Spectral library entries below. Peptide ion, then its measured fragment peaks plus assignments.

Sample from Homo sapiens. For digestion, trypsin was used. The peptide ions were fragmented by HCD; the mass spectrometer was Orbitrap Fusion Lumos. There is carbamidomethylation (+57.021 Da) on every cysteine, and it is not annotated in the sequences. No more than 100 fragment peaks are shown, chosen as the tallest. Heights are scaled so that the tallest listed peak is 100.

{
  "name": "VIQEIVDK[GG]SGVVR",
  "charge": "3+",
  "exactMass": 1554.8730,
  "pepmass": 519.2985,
  "mz": [136.076, 149.045, 167.055, 175.119, 178.207, 178.226, 185.165, 186.124, 187.144, 213.160, 214.118, 215.139, 216.098, 219.113, 223.064, 223.108, 229.058, 230.112, 234.145, 239.095, 241.081, 242.150, 244.166, 258.108, 271.142, 272.166, 274.188, 281.053, 299.062, 315.168, 326.170, 341.219, 344.977, 351.717, 353.183, 354.168, 359.029, 360.026, 370.708, 371.195, 372.189, 373.257, 373.714, 380.230, 407.228, 415.038, 425.241, 428.248, 430.276, 437.741, 452.252, 453.239, 455.230, 457.245, 470.262, 487.279, 503.265, 504.283, 514.312, 517.310, 543.819, 544.320, 567.278, 568.307, 569.291, 586.319, 599.332, 606.343, 606.836, 615.353, 635.346, 635.857, 654.861, 659.384, 663.364, 672.372, 681.385, 684.385, 721.921, 722.911, 729.418, 740.406, 746.422, 759.450, 795.444, 797.452, 859.505, 874.475, 876.468, 908.524, 937.427, 972.584, 973.545, 1043.624, 1053.531, 1086.627, 1130.658, 1215.675, 1229.731, 1499.848],
  "y": [5, 7, 22, 12, 10, 12, 71, 7, 8, 20, 3, 10, 9, 3, 5, 7, 2, 6, 4, 9, 5, 8, 16, 13, 3, 3, 7, 3, 100, 4, 4, 6, 16, 6, 3, 11, 17, 3, 7, 12, 3, 3, 4, 13, 2, 27, 4, 3, 24, 10, 2, 4, 3, 5, 10, 15, 3, 23, 3, 41, 3, 4, 4, 4, 3, 6, 5, 3, 10, 3, 4, 3, 4, 5, 51, 8, 3, 3, 3, 3, 3, 13, 17, 19, 14, 6, 23, 49, 3, 9, 3, 10, 34, 9, 3, 19, 24, 10, 3, 3],
  "ion": ["", "", "", "y1", "", "", "a2", "", "", "b2", "", "", "", "", "", "", "", "QE-CO internal", "", "", "", "IQ internal", "", "QE internal", "", "", "y2", "", "", "", "", "b3", "", "", "IQE-H2O internal", "", "", "", "", "IQE internal", "", "y3", "", "y6(2+)", "", "", "", "", "y4", "y7(2+)", "b4-H2O", "b4-NH3", "", "VDK[GG] internal", "b4", "y8(2+)", "", "", "", "y5", "y9(2+)", "y9(2+)+i", "", "", "", "", "y10-H2O(2+)", "", "", "", "", "", "", "", "y11-H2O(2+)", "y11(2+)", "", "", "", "", "", "", "", "y6", "", "b7", "", "y7", "", "", "", "", "y8", "", "", "y9", "", "y10", "", ""]
}
Assignment confidence: 0.99